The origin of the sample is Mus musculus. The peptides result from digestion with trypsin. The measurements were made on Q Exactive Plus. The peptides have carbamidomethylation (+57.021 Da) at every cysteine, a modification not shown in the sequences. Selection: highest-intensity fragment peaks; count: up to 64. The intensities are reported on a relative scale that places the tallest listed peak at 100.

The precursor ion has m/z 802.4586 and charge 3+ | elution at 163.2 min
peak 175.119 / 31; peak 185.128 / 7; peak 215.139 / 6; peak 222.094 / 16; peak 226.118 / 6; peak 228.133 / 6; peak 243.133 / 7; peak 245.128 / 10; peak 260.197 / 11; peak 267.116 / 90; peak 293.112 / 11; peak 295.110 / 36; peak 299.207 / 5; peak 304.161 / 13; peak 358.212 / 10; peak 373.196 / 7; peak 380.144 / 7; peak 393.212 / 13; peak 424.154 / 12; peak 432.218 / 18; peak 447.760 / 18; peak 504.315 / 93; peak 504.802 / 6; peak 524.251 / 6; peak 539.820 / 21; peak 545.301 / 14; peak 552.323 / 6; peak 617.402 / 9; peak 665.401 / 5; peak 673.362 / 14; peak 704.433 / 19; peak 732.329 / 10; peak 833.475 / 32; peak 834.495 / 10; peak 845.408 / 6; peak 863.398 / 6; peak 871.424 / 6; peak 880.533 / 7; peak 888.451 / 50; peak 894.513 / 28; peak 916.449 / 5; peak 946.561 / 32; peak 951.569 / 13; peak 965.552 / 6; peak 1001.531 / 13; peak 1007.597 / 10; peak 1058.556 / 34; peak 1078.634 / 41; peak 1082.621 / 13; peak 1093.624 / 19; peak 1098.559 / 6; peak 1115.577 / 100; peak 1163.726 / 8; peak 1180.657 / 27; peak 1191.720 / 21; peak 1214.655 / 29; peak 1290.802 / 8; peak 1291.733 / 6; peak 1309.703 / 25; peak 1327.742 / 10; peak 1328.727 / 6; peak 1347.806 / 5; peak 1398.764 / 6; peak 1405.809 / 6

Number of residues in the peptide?
23 residues.

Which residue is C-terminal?
It is arginine (R).

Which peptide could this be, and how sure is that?
GRLPQLSAAIALVGGISQQLQER (confident, 99%)

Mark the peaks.
y10 = 1115.577, y7 = 888.451, b11 = 1078.634, y9 = 1058.556, y1 = 175.119, y11 = 1214.655, b9 = 894.513, b11^2 = 539.820, b12 = 1191.720, b9^2 = 447.760, y3 = 432.218, y5 = 673.362, y4 = 545.301, y8 = 1001.531, y2 = 304.161, b10 = 1007.597, a12 = 1163.726, AI internal = 185.128, y13 = 1398.764, y7-NH3 = 871.424, y10-NH3 = 1098.559, GGI internal = 228.133, b5 = 552.323, PQ internal = 226.118, b14 = 1347.806, b6 = 665.401